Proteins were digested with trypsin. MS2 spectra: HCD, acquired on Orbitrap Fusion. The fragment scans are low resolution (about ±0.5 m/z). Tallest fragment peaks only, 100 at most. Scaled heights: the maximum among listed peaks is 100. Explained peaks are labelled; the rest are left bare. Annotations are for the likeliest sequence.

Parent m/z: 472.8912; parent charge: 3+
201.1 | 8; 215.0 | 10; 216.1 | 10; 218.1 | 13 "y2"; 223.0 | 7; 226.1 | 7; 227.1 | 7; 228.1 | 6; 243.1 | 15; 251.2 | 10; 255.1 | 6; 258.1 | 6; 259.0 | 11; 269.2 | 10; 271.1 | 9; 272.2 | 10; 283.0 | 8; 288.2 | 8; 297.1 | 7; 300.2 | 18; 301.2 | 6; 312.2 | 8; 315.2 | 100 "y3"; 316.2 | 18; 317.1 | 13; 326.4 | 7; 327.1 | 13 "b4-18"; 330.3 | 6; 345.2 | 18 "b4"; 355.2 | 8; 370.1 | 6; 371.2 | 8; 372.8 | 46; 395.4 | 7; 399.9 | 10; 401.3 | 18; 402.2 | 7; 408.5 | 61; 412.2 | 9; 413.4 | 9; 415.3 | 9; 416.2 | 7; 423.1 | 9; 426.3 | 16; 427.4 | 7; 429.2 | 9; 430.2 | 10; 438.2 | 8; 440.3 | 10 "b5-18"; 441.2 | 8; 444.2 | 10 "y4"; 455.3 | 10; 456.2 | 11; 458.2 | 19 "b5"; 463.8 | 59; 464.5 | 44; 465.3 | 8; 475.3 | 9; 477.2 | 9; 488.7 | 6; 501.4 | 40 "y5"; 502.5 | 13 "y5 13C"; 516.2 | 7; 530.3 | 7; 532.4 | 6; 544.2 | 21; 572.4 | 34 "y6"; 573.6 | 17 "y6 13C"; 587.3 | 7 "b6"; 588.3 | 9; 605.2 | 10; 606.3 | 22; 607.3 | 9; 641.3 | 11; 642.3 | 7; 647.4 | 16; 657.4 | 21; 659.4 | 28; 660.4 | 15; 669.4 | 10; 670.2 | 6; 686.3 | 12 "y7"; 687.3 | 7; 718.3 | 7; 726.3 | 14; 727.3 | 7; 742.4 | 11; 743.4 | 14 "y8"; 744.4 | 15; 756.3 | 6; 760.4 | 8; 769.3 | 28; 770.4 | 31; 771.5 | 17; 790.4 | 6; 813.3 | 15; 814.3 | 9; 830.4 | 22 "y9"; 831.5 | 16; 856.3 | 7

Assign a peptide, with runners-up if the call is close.
SAGELESGNAGEPAK (high, 99%)

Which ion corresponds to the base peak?
m/z: 315.2 | Ion: y3 | Description: the last 3 residues (PAK), charge 1+

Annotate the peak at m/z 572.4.
Ion: y6. m/z: 572.4. Corresponds to the last 6 residues (AGEPAK), charge 1+.

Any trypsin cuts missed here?
No missed sites.